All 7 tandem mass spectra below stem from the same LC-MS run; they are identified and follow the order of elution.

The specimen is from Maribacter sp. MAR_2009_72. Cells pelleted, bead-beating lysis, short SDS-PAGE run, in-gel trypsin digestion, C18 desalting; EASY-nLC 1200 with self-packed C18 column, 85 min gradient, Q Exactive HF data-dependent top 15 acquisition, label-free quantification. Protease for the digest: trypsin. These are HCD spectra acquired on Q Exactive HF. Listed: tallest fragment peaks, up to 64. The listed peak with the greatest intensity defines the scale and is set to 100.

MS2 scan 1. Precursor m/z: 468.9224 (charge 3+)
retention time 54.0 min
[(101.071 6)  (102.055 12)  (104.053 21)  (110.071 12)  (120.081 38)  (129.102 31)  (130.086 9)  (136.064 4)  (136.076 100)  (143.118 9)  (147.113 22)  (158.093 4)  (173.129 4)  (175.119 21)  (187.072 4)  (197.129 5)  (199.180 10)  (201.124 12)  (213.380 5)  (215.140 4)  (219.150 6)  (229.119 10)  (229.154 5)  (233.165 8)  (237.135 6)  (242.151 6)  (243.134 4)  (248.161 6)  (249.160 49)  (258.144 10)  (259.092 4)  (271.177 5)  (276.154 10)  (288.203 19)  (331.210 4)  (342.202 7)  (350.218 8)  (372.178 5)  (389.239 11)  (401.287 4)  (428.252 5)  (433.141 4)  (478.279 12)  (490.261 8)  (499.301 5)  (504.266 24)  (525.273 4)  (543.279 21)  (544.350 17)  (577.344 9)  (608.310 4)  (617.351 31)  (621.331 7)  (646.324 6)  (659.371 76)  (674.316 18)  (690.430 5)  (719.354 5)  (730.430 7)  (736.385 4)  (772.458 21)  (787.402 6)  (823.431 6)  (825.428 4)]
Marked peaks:
ion	m/z
Imm-E	102.055
Imm-M	104.053
y1-H2O	129.102
y1-NH3	130.086
y1	147.113
y2-H2O	258.144
y2	276.154
int LID	342.202
y3	389.239
b4	428.252
int ADDM	433.141
y4	504.266
b5-H2O	525.273
b5	543.279
y5	617.351
a6	646.324
b6	674.316
y6	730.430
b7	787.402
Top hit: KIADDMLIDIEK picked at isotope +1
Posterior probability: 99%
Share of listed intensity explained: 31%

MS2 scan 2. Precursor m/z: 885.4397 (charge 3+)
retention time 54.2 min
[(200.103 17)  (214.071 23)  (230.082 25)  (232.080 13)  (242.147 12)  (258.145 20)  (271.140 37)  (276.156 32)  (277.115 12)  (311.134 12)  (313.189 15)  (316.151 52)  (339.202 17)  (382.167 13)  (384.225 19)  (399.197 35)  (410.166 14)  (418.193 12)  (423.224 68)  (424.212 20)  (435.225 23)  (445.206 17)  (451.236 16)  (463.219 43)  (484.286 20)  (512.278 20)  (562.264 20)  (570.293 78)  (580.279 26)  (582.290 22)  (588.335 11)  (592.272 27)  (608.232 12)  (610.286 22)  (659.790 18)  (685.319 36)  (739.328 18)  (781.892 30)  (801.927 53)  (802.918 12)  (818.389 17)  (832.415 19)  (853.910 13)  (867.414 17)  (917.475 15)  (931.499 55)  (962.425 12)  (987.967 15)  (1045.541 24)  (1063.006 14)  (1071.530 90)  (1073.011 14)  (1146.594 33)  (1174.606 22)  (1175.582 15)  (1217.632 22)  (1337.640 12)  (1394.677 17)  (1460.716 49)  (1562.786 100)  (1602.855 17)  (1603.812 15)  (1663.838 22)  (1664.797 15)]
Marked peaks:
ion	m/z
int AGI	242.147
b3	271.140
int AGIP	339.202
b5-NH3	382.167
b5	399.197
a6	484.286
b6	512.278
int PAFYT	580.279
y5	588.335
y15++	781.892
y16++	832.415
y20-NH3++	1063.006
y20++	1071.530
y11	1174.606
y13	1394.677
y15	1562.786
y16	1663.838
Top hit: AAQAGIPAFYTPAGYGTEVAEGKEVR picked at isotope +1
Posterior probability: 90%
Share of listed intensity explained: 31%

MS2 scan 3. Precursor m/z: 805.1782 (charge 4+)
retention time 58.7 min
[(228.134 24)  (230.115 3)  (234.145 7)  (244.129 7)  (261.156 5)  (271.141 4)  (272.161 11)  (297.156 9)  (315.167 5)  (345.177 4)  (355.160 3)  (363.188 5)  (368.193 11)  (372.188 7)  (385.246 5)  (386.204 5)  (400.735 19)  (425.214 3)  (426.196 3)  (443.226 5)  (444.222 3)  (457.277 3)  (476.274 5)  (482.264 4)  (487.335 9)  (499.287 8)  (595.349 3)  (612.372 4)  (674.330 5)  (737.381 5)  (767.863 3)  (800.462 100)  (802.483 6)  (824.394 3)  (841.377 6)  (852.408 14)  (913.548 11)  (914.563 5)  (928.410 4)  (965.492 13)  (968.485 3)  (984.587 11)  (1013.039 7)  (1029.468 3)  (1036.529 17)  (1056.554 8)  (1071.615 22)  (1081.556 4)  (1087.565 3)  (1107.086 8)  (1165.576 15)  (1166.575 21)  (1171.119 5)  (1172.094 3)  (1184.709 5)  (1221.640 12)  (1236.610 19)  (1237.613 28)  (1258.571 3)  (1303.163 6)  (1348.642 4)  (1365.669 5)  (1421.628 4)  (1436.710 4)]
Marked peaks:
ion	m/z
b2	228.134
int TQ	230.115
int LSA	272.161
b3-H2O	297.156
b3	315.167
b4-H2O	368.193
int LSAL	385.246
b4	386.204
y7++	400.735
int RGET	444.222
y8++	457.277
b5-NH3	482.264
y4	487.335
b5	499.287
b6-NH3	595.349
b6	612.372
y7	800.462
y8	913.548
y9	984.587
y20++	1013.039
y21++	1056.554
y10	1071.615
y22++	1107.086
y23++	1171.119
y11	1184.709
y24++	1221.640
y25++	1303.163
Top hit: NLSALLYTQTSPGRGETGADISAIPTDAIKR picked at isotope +1
Posterior probability: 99%
Share of listed intensity explained: 55%

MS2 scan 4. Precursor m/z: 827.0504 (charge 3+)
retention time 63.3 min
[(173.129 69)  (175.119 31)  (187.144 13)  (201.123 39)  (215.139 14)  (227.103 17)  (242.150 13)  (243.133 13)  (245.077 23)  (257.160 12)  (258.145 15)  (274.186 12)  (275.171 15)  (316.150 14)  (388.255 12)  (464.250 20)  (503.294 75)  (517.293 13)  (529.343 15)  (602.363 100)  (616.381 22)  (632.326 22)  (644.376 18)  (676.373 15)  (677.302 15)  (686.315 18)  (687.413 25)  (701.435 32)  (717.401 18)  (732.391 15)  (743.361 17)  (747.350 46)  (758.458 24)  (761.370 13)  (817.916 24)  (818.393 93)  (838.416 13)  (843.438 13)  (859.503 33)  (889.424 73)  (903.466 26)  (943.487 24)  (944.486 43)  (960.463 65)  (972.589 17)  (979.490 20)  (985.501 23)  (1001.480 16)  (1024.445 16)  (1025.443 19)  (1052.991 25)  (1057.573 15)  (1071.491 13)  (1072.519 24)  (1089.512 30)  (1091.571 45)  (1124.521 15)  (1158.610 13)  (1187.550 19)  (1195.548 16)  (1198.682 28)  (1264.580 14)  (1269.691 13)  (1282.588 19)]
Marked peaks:
ion	m/z
a2	173.129
b2	201.123
y2-H2O	257.160
y2-NH3	258.145
y2	275.171
b3	316.150
y3	388.255
y4	517.293
y5	632.326
b13-H2O++	686.315
y6	747.350
y7	818.393
y8	889.424
y9	960.463
b9	1001.480
y10-H2O	1071.491
b10	1072.519
y10	1089.512
b11	1187.550
Top hit: SIDEELDKAADTTEAAADDELQK picked at isotope +1
Posterior probability: 99%
Share of listed intensity explained: 37%

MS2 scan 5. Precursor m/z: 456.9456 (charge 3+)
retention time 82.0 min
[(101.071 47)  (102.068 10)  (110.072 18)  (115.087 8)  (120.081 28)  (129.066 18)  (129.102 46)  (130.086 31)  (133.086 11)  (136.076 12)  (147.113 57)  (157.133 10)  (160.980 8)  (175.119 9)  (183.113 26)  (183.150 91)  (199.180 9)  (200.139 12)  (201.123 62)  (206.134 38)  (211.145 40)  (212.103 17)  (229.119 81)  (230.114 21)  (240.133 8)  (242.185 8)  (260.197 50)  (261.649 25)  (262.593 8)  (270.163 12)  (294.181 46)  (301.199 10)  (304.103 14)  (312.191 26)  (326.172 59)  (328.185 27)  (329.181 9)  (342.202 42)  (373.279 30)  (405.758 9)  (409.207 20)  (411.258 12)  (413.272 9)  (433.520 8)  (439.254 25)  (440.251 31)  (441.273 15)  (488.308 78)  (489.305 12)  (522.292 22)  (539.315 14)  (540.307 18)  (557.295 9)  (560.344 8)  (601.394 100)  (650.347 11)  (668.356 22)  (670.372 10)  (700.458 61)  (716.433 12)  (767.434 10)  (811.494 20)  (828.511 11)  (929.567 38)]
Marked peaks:
ion	m/z
Imm-Q	101.071
y1-H2O	129.102
y1-NH3	130.086
y1	147.113
int PI-CO	183.150
a2	201.123
int PI	211.145
int TQ-H2O	212.103
b2	229.119
int TQ	230.114
y2-H2O	242.185
y2	260.197
int PIT-H2O	294.181
y5++	301.199
int PIT	312.191
b3	326.172
int VLD	328.185
int TQV	329.181
int LDI	342.202
y3	373.279
y7-H2O++	405.758
a4	411.258
b4	439.254
int PITQ	440.251
int VLDI	441.273
y4	488.308
b5-H2O	522.292
b5	540.307
y5	601.394
b6-H2O	650.347
b6	668.356
y6	700.458
b7	767.434
y7-NH3	811.494
y7	828.511
y8	929.567
Top hit: IDPITQVLDIIK picked at isotope +1
Posterior probability: 99%
Share of listed intensity explained: 77%

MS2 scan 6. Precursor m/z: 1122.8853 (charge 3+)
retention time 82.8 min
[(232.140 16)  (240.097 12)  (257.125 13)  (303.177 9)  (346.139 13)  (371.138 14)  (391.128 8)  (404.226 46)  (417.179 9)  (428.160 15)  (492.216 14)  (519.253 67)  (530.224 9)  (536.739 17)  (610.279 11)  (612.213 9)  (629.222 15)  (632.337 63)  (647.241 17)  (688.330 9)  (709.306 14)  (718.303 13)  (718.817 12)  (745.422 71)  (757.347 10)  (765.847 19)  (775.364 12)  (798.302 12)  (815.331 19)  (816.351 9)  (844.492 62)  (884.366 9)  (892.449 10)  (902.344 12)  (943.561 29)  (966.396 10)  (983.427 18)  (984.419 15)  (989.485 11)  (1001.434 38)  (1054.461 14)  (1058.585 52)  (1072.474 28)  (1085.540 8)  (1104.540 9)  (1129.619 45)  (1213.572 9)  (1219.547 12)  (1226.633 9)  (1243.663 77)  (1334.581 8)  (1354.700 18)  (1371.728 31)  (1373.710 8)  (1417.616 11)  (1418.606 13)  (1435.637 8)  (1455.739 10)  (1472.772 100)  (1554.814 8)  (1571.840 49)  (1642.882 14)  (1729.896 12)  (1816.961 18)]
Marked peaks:
ion	m/z
y2	232.140
b2-NH3	240.097
b2	257.125
y3	303.177
b3-NH3	371.138
int MGSD	391.128
y4	404.226
b4-NH3	428.160
y5	519.253
y6	632.337
b6	647.241
y7	745.422
b8-NH3	798.302
b8	815.331
y8	844.492
b9-H2O	884.366
y9	943.561
b10-H2O	983.427
b10-NH3	984.419
b10	1001.434
b11-H2O	1054.461
y10	1058.585
b11	1072.474
y11	1129.619
b12	1219.547
y12-NH3	1226.633
y12	1243.663
b13	1334.581
y13-NH3	1354.700
y13	1371.728
b14-H2O	1417.616
b14-NH3	1418.606
b14	1435.637
y14-NH3	1455.739
y14	1472.772
y15-NH3	1554.814
y15	1571.840
y16	1642.882
y17	1729.896
y18	1816.961
Top hit: QQMGSDPASVAFDTLSSAVTQNADVVIIDTAGR picked at isotope +2
Posterior probability: 99%
Share of listed intensity explained: 80%

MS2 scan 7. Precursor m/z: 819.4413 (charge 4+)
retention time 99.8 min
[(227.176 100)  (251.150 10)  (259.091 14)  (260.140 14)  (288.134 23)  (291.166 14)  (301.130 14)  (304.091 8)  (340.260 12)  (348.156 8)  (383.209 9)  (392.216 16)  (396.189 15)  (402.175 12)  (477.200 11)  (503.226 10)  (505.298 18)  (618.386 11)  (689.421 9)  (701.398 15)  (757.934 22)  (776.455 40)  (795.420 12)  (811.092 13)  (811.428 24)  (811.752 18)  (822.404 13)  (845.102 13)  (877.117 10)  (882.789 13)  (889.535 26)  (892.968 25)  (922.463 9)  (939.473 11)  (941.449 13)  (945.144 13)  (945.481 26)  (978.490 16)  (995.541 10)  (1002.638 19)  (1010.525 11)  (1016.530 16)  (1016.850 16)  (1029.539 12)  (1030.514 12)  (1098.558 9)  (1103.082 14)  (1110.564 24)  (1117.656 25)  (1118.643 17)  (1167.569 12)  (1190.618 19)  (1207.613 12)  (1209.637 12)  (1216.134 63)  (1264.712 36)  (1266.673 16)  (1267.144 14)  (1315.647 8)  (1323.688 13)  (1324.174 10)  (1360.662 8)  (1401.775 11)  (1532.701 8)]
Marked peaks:
ion	m/z
b2	227.176
int IH	251.150
int TW-CO	260.140
int TW	288.134
y3	291.166
int WN	301.130
b3	340.260
y4	392.216
int TWN	402.175
int TWNT	503.226
y5	505.298
y6	618.386
y7	689.421
y13++	701.398
y14++	757.934
y8	776.455
y22+++	811.092
y22+++ isotope	811.428
y24+++	882.789
y9	889.535
y26+++	978.490
y10	1002.638
y19++	1029.539
y20++	1103.082
y11	1117.656
y22-NH3++	1207.613
y22++	1216.134
y12	1264.712
y23++	1266.673
y24++	1323.688
y13	1401.775
Top hit: ILLTWNTPEFGNKEDIHFDLISAILTSGK picked at isotope +2
Posterior probability: 90%
Next best: ILLTWN[Deamidated]TPEFGNKEDIHFDLISAILTSGK picked at isotope +1 (prob. 10%)
Share of listed intensity explained: 60%